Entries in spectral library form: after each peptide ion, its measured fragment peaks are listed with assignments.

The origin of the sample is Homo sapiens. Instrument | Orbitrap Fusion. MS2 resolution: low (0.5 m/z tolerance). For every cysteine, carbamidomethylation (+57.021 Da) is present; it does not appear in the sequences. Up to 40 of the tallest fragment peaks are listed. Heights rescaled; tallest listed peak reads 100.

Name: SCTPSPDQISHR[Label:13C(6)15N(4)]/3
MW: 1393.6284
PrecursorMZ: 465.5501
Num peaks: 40
129.08 56
130.02 22
136.09 55
137.13 100
147.08 21
155.01 30
157.05 46
171.02 22
185.08 94 y1
187.05 34
199.13 27
203.05 33
213.05 37
248.00 31 b2
258.03 33
276.17 18
348.16 24
349.21 17
381.18 29
383.28 19 y6++
409.16 69 y3
422.35 24
423.23 17
424.22 23
431.80 80 y7++
432.91 20
475.30 27 y8++
522.23 36 y4
523.49 17
537.29 25 b10++
565.37 22 y10-H2O++
566.31 25
649.32 19
650.30 50 y5
651.34 24 y5 isotope
765.33 34 y6
792.39 19
862.41 57 y7
863.34 33 y7 isotope
949.41 34 y8
Confidence: 99%